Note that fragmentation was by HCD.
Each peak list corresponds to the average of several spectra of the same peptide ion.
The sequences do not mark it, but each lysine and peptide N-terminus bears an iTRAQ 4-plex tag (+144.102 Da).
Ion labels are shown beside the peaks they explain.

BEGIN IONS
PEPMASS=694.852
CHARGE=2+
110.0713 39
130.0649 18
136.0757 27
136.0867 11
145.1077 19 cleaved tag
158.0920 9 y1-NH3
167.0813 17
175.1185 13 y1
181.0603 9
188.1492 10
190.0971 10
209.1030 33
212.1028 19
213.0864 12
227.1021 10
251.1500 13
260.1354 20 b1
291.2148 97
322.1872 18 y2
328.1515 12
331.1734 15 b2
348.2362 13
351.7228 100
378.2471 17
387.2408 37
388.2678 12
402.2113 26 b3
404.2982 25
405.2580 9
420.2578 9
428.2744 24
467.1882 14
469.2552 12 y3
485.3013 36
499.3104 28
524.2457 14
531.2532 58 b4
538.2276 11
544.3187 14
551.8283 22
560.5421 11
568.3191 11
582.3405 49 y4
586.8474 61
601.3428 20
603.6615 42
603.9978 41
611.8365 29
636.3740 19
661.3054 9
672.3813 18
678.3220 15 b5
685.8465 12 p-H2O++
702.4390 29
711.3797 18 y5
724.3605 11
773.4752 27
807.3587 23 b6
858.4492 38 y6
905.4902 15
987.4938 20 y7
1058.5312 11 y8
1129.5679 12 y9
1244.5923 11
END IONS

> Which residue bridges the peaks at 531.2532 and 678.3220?
The step is 147.0688; phenylalanine (F) has residue mass 147.0684 and matches it.

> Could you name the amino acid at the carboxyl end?
It is arginine (R).

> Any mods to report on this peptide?
No modifications to list.

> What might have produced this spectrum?
DAAEFELFFR
Match confidence: firm

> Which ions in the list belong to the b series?
b1, b2, b3, b4, b5 and b6.